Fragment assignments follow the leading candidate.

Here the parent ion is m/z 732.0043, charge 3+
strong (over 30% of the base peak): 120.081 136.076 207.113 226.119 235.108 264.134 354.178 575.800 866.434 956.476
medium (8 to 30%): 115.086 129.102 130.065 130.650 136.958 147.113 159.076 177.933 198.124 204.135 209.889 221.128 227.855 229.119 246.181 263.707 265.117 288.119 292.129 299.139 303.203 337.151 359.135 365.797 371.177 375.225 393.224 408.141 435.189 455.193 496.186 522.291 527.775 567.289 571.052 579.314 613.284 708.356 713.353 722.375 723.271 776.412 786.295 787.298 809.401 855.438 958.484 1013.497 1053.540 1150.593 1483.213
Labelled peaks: 147.11 y1 +K; 246.18 y2 +V; 375.23 y3 +E; 522.29 y4 +F; 722.38 y6 +AE; 809.40 y7 +S; 956.48 y8 +F; 292.13 b2 +[Carbamidomethyl]-AY; 455.19 b3 +Y; 786.30 b6 +EDS; 129.10 y1-H2O; 264.13 a2; 288.12 int SAE; 354.18 int PQQ; 408.14 int YED; 435.19 int FSAE; 120.08 imm. F; 136.08 imm. Y
Ranked matches:
1) [Carbamidomethyl]-AYYEDSPQQVFSAEFEVK	likely
Precursor neutral mass: 2192.991 Da

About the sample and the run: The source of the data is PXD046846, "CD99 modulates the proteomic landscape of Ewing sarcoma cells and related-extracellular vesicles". Biological source: Homo sapiens. Experimental condition: strain: TC-71; material: extracellular vesicles from cell culture medium; health: Ewing sarcoma; medium: IMDM with 10% vesicle-depleted fetal bovine serum; time: 24 h conditioning; extract: RIPA lysate, tryptic digest. The protein sample was treated with trypsin for digestion. Source instrument: Q Exactive.